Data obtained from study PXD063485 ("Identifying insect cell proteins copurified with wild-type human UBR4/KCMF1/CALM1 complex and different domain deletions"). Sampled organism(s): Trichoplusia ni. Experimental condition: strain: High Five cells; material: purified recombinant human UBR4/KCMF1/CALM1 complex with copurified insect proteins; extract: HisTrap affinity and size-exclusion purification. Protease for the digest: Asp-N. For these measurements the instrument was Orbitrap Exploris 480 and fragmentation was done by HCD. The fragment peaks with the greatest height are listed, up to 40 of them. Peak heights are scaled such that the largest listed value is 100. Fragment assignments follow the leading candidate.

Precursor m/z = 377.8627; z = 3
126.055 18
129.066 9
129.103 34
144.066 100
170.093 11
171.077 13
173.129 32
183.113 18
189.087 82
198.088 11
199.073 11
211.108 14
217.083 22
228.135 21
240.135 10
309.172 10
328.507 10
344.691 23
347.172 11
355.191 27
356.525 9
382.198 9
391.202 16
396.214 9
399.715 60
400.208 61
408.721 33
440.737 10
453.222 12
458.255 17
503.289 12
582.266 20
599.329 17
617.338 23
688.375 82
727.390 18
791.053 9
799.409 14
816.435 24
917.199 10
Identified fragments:
- 189.087: a2
- 688.375: y6
- 400.208: y7-17^2
- 399.715: y7-18^2
- 408.721: y7^2
- 816.435: y7
- 344.691: y6^2
- 617.338: y5
- 217.083: b2
- 228.135: internal VQ
- 458.255: y8^2
- 599.329: y5-18
- 799.409: y7-17
- 199.073: b2-18
- 309.172: y5^2
Ranking: {"DTVQANREKA": 0.99}
Theoretical neutral mass: 1130.5680 Da; Mass error: -1.5 ppm; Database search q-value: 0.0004; Protein match: [histone H3]-trimethyl-L-lysine(4) demethylase (LOC113495873, A0A7E5VQQ5); Position in protein: 1251-1260; Species: Trichoplusia ni; Neutral mass: 1130.566 Da